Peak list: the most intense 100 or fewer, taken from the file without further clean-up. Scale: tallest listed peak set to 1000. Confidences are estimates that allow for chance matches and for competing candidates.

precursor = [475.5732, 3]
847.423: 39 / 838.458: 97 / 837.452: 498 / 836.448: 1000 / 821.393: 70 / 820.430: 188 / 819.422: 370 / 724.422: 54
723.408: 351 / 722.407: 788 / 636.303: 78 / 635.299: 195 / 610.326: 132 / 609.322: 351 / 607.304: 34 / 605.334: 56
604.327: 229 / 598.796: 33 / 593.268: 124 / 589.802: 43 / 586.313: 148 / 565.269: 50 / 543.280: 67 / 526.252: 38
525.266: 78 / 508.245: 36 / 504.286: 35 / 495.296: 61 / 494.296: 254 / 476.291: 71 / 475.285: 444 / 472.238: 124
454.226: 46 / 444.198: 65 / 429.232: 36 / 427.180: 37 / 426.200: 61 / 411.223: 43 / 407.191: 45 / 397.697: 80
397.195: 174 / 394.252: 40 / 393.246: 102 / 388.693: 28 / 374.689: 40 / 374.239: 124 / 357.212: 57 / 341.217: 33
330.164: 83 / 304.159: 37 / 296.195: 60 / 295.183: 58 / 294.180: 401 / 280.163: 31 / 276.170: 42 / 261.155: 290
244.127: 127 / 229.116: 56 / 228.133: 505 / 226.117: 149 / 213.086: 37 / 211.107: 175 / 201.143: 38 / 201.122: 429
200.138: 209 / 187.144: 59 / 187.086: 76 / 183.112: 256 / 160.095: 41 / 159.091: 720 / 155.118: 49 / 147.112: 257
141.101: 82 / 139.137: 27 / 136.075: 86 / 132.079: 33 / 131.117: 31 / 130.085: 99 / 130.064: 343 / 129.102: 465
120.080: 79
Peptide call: DLKDYWETLNK [high]
Mods: none | Theoretical neutral mass: 1423.6983 Da | Protein match: Kinetochore protein ndc-80 (ndc-80, Q17635) | Residues: 424-434 | Residues the ladder does not order: D1-L2, E7-T8
Matched peaks:
129.102  y1-H2O
130.085  y1-NH3
136.075  immonium Y
147.112  y1
159.091  immonium W
160.095  immonium W isotope
201.122  a2
211.107  b2-H2O
229.116  b2
244.127  y2-NH3
261.155  y2
357.212  b3
374.239  y3
407.191  int KDY
454.226  b4-H2O
472.238  b4
586.313  y5-H2O
589.802  y9-H2O++
593.268  int KDYW
598.796  y9++
604.327  y5
605.334  y5 isotope
607.304  a5
635.299  b5
636.303  b5 isotope

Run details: The sample was obtained from Caenorhabditis elegans. Cleavage enzyme: trypsin. Run on Orbitrap Exploris 480, fragmented with HCD.